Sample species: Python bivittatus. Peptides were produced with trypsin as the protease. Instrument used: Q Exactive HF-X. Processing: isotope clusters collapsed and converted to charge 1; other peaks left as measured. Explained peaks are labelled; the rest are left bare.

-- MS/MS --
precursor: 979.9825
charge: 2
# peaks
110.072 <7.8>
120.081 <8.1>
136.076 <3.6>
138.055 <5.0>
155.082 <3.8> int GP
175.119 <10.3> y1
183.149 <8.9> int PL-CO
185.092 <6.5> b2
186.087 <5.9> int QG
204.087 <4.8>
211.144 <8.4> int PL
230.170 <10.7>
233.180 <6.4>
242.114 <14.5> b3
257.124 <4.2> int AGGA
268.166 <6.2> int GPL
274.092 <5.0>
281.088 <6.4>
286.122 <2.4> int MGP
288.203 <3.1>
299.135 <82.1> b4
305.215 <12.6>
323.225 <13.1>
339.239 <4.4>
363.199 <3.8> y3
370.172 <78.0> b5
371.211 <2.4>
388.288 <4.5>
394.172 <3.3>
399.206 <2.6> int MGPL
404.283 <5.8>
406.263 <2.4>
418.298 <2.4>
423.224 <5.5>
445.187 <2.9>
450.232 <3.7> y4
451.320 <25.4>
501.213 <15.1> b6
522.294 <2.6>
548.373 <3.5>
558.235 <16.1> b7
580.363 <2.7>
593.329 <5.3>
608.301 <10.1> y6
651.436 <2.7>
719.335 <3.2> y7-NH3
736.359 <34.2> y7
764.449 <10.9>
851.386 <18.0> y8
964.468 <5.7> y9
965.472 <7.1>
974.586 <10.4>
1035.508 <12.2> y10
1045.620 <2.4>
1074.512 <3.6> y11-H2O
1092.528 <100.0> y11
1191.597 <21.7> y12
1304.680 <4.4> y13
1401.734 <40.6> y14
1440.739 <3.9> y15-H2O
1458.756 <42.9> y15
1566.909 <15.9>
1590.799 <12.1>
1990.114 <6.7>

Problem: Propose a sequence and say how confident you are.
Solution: {"(+42.01)-AAGGAMGPLVGAIDQGTSSTR": "near certain"}

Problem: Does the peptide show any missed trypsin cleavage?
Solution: None present.

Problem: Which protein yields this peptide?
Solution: glycerol kinase (GK, A0A9F5MTR4), residues 2 to 22.

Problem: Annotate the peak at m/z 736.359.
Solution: m/z 736.359, ion y7, the last 7 residues (QGTSSTR), charge 1+.